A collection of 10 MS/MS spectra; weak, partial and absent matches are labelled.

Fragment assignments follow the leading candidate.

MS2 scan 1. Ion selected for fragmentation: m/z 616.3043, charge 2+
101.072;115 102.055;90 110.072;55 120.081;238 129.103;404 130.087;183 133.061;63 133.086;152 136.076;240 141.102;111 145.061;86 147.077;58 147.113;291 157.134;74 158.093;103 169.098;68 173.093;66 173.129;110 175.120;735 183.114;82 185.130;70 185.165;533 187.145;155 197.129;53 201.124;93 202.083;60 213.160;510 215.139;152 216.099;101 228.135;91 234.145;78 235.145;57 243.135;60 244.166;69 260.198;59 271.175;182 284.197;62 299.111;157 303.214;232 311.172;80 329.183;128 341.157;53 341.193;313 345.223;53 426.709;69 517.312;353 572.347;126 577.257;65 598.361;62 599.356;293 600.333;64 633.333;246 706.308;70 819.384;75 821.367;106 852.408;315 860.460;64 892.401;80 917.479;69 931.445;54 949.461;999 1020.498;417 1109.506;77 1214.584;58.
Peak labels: none made
Top hit: no reliable match
Measured neutral mass: 1230.594 Da

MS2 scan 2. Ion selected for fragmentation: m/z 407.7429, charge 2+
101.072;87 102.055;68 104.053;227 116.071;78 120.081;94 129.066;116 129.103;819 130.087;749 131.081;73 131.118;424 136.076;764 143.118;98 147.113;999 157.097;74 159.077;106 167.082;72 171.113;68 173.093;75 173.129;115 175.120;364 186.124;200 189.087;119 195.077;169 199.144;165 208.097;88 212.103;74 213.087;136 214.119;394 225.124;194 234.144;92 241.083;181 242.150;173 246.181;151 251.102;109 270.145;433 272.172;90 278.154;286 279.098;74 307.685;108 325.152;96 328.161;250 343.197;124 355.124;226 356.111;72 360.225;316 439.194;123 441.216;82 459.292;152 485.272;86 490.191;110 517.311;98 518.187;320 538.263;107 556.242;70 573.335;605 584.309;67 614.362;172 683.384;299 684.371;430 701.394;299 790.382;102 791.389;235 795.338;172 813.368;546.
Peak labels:
147.113 → y1
246.181 → y2
360.225 → y3
459.292 → y4
573.335 → y5
701.394 → y6
242.150 → b2
129.103 → y1-H2O
130.087 → y1-NH3
343.197 → y3-NH3
684.371 → y6-NH3
225.124 → b2-NH3
328.161 → int NVN
101.072 → immonium Q
Top hit: IQNVNVK (0.98)
Elemental formula: C35H63N11O11 | Cleavages seen: 6 of 6 | Measured neutral mass: 813.471 Da | Order not shown by the fragments: none

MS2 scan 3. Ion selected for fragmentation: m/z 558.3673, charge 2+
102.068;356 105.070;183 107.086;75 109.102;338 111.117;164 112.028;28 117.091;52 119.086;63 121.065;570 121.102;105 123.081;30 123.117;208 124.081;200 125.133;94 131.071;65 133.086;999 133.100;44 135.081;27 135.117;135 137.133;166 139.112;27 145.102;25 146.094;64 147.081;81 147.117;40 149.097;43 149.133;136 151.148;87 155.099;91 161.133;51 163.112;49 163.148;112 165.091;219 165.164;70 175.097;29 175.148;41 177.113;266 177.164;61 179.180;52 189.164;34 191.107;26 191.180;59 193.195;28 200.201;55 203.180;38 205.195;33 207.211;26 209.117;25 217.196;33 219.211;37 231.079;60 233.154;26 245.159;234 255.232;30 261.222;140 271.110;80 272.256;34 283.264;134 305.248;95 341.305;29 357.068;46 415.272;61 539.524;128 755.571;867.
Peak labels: none made
Top hit: no peptide assigned
Measured neutral mass: 1114.720 Da

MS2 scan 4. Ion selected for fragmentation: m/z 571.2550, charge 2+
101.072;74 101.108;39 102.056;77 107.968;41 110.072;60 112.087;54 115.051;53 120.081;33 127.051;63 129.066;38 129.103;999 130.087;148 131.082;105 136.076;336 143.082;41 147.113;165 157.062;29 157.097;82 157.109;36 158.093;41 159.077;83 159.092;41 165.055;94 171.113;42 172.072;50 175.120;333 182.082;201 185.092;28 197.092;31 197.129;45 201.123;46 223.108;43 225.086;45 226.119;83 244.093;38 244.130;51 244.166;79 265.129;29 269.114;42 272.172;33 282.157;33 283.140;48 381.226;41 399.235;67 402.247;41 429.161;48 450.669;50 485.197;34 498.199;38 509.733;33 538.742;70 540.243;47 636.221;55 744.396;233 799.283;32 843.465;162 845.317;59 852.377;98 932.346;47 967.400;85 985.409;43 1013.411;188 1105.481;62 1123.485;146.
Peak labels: none made
Top hit: no reliable match
Measured neutral mass: 1140.495 Da

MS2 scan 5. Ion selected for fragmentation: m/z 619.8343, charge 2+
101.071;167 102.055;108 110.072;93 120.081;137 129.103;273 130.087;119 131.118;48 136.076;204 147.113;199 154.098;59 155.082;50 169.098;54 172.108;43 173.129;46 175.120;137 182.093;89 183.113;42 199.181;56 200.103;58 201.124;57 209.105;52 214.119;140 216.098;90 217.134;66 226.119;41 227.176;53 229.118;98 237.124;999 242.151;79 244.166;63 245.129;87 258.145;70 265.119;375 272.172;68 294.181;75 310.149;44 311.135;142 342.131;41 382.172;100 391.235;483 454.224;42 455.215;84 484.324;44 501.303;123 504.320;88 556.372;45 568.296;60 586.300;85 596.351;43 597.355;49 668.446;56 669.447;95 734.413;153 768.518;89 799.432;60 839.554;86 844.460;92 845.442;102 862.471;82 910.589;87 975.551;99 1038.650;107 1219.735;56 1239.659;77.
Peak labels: none made
Top hit: none found
Measured neutral mass: 1237.654 Da

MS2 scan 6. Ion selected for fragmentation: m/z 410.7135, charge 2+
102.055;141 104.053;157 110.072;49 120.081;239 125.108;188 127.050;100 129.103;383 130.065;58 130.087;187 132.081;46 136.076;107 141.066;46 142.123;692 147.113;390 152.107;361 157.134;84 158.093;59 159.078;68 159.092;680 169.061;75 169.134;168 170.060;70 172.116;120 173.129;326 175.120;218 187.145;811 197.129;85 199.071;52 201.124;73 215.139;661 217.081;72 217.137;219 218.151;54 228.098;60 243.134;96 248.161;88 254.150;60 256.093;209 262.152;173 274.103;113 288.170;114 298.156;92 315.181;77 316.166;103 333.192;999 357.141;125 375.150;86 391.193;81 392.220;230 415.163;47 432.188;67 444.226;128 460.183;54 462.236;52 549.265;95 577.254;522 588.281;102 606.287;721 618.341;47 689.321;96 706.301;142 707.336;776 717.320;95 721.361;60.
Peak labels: none made
Top hit: unassigned
Measured neutral mass: 819.412 Da

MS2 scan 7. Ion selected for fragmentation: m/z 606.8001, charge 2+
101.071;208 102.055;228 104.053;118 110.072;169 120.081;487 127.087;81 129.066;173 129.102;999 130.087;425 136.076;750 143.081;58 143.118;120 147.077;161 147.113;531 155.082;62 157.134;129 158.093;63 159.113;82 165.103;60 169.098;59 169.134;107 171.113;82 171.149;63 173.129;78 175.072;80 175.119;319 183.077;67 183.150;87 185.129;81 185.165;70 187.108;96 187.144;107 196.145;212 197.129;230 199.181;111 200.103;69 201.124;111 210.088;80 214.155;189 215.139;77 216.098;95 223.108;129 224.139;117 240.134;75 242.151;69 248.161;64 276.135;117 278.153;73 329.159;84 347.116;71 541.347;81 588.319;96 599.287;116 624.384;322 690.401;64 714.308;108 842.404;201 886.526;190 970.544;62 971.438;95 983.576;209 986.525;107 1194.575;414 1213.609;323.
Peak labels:
147.113 → y1
278.153 → y2
599.287 → y5
714.308 → y6
842.404 → y7
971.438 → y8
242.151 → b2
129.102 → y1-H2O
130.087 → y1-NH3
224.139 → b2-H2O
101.071 → a1
214.155 → a2
102.055 → immonium E
104.053 → immonium M
120.081 → immonium F
Top hit: QLEKDFSSMK (0.99)
Elemental formula: C52H85N13O18S | Cleavages seen: 6 of 9 | Measured neutral mass: 1211.586 Da | Order not shown by the fragments: Q1-L2, F6-S8

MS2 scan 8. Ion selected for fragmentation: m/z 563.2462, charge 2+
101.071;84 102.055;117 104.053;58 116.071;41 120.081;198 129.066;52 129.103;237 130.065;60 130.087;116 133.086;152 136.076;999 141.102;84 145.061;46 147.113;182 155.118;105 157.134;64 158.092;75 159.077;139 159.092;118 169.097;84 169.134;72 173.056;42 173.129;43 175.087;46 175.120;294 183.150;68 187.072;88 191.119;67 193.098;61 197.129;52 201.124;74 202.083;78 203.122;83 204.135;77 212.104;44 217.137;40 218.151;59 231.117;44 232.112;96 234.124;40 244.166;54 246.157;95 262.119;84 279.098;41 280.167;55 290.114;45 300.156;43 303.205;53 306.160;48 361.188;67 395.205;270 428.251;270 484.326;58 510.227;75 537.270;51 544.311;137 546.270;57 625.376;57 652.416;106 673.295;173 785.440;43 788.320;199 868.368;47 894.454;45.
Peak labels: none made
Top hit: not identified
Measured neutral mass: 1124.478 Da

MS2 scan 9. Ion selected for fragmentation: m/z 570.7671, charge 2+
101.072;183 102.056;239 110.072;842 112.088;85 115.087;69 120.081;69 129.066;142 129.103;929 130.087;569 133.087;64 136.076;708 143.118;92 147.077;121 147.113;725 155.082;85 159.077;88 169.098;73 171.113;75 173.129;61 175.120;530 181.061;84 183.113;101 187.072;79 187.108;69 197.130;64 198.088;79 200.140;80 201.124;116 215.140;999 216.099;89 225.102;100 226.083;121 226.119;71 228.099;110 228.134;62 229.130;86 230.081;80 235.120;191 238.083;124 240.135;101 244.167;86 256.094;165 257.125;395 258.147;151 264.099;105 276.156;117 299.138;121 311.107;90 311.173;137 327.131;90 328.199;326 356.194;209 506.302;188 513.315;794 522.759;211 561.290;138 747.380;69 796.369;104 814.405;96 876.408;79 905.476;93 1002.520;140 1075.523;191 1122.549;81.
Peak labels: none made
Top hit: unknown
Measured neutral mass: 1139.520 Da

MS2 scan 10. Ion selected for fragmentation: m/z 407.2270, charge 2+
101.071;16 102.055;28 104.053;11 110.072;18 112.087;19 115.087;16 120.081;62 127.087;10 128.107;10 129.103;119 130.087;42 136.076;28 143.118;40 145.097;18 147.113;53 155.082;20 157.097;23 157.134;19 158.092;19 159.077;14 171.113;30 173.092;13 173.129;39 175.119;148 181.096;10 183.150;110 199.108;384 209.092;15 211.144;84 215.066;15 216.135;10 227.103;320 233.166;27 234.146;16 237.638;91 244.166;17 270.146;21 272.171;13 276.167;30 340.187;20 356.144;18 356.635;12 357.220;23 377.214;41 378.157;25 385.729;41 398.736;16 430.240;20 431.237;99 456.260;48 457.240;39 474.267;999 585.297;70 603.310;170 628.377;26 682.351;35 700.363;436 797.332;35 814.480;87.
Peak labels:
175.119 → y1
276.167 → y2
377.214 → y3
474.267 → y4
237.638 → y4²⁺
603.310 → y5
700.363 → y6
211.144 → b2
340.187 → b3
158.092 → y1-NH3
456.260 → y4-H2O
457.240 → y4-NH3
585.297 → y5-H2O
682.351 → y6-H2O
183.150 → a2
171.113 → int PT-CO
181.096 → int PT-H2O
199.108 → int PT
209.092 → int PE-H2O
227.103 → int PE
102.055 → immonium E
112.087 → immonium R-NH3
Top hit: LPEPTTR (0.95)
Elemental formula: C35H60N10O12 | Cleavages seen: 6 of 6 | Measured neutral mass: 812.439 Da | Order not shown by the fragments: none

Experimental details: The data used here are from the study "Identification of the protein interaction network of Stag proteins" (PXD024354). The sample was prepared from Homo sapiens. Peptides were produced with trypsin as the protease. MS instrument: Q Exactive. Peaks come from MaxQuant's processed lists, in which most multiply charged fragments are given as 1+.